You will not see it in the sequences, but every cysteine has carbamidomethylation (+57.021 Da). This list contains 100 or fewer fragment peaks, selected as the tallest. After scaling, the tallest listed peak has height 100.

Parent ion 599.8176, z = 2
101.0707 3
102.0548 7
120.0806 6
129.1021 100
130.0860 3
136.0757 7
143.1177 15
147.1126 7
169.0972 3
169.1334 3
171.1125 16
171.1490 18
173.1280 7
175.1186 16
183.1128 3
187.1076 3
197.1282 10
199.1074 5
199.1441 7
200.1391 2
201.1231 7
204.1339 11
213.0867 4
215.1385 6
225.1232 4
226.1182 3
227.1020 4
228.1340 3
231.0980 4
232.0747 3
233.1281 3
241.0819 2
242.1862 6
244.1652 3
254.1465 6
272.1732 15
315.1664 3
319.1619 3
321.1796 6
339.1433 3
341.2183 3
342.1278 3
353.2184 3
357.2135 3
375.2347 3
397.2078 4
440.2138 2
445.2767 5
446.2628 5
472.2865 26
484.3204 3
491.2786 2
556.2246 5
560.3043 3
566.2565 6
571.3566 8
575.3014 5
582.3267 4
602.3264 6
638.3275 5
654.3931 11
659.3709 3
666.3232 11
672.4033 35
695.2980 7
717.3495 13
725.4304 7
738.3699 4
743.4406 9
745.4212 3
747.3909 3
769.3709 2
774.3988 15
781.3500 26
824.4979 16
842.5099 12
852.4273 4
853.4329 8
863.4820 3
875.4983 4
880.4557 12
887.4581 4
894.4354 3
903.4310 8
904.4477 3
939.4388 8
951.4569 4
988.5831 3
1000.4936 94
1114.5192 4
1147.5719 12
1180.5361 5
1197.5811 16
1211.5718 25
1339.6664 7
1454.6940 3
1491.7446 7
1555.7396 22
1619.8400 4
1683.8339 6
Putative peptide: VVPEDVDIQGK [confident, 99%]
Chemical formula: C52H87N13O19; Observed mass: 1197.621 Da; Stretches of unproven order: P3-E4, I8-Q9
Fragment annotation:
y1: 147.11
y2: 204.13
y4: 445.28
y5: 560.30
y6: 659.37
y7: 774.40
y9: 1000.49
b2: 199.14
y1-H2O: 129.10
y1-NH3: 130.09
y2-NH3: 187.11
y3-NH3: 315.17
a2: 171.15
int PED: 342.13
int PEDVD: 556.22
immonium Q: 101.07
immonium E: 102.05

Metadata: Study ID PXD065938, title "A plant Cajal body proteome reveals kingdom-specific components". Sampled organism(s): Nicotiana benthamiana. Recorded for this sample: material: leaf nuclear fractions and isolated Cajal bodies; extract: fluorescence-activated sorted nuclei and particles, crosslink reversed; method: label-free, Orbitrap Exploris 480, top20 HCD; pooled peak list. Peptides were generated by digestion with trypsin. The software merged each recognised isotope cluster into one peak at charge 1.